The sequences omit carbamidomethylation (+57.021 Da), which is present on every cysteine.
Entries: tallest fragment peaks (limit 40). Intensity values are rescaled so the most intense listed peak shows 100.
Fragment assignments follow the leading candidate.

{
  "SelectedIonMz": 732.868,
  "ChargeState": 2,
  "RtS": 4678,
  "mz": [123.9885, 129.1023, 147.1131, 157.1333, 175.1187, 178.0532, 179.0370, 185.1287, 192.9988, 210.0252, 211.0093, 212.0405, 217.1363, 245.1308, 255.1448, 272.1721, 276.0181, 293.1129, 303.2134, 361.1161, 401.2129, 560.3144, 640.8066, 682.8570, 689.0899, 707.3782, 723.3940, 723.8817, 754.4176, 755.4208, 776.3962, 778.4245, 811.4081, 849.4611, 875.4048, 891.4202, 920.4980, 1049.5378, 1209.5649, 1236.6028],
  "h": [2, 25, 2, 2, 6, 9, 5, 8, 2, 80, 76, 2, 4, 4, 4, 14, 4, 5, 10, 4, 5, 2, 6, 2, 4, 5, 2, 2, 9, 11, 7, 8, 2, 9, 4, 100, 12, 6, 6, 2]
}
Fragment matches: 920.50 y9 | 303.21 y2 | 849.46 y8 | 778.42 y7 | 185.13 b2 | 640.81 y12(2+) | 175.12 y1 | 1049.54 y10 | 1209.56 y11 | 707.38 y6 | 401.21 y3-17 | 560.31 y5 | 157.13 a2
Leading candidate: ALACEAAAFAADKR, very high
Elemental formula: C62H101N19O20S
Backbone bonds with an ion: 10 of 13
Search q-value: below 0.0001
Protein match: PmbA protein (pmbA, Q9HVU9)
Location: 140-153
Organism: Pseudomonas aeruginosa
Observed mass: 1463.721 Da
Order not shown by the fragments: A1-L2, A10-D12

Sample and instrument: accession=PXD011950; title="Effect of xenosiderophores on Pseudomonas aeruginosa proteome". The sample originates from Pseudomonas aeruginosa PAO1. Experimental condition: strain: PAO1; material: cell lysate; medium: iron-starvation medium. Protease used: trypsin. The peptides were measured on Q Exactive.